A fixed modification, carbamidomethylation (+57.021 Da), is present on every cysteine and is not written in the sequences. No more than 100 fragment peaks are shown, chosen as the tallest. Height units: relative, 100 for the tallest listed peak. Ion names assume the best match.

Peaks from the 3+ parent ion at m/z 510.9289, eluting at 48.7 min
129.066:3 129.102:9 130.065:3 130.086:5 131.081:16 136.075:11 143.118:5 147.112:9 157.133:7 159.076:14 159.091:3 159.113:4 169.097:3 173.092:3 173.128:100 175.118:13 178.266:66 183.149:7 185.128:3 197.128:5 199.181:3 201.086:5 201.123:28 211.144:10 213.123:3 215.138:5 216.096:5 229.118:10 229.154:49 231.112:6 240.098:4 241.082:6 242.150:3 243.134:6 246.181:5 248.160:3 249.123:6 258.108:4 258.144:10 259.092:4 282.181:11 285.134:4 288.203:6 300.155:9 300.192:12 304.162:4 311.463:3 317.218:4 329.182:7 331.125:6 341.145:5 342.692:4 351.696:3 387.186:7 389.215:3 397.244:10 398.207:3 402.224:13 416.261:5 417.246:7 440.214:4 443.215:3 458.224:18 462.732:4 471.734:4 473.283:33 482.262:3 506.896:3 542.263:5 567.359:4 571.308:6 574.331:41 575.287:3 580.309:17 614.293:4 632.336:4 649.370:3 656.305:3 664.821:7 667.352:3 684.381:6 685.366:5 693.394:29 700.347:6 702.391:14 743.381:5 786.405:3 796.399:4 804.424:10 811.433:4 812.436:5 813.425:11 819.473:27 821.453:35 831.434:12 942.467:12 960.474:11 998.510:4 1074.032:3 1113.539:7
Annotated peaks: {"y1 +R": 175.12, "y2 +L": 288.20, "y3 +Q": 416.26, "y4 +G": 473.28, "y5 +T": 574.33, "y6 +Q": 702.39, "y6++": 351.70, "y7 +E": 831.43, "y8 +E": 960.47, "b2 +SA": 159.08, "b3 +V": 258.14, "b4 +E": 387.19, "b5 +A": 458.22, "b6 +I": 571.31, "b7 +E": 700.35, "y6-H2O": 684.38, "y6-NH3": 685.37, "y6-H2O++": 342.69, "y7-H2O": 813.43, "y8-H2O": 942.47, "y8-H2O++": 471.73, "b5-H2O": 440.21, "a2": 131.08, "internal-AVE": 300.16, "internal-EAIE": 443.22}
Peptide call: SAVEAIEEQTGQLR
Assignment confidence: high, 99%
Next best: none in contention
Monoisotopic mass: 1529.7686 Da | Precursor error: -2.4 ppm | Intensity explained: 28% | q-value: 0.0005 | Source protein: N-terminal EF-hand calcium-binding protein 2 (NECAB2, A0A2I3LJM5) | Protein positions: 186-199 | Precursor neutral mass: 1529.765 Da | Peptide ends: one end was not made by the enzyme

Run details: Conditions of this sample: organism: Papio (baboon). The digestion used trypsin. Which instrument and fragmentation? Orbitrap Fusion Lumos and HCD.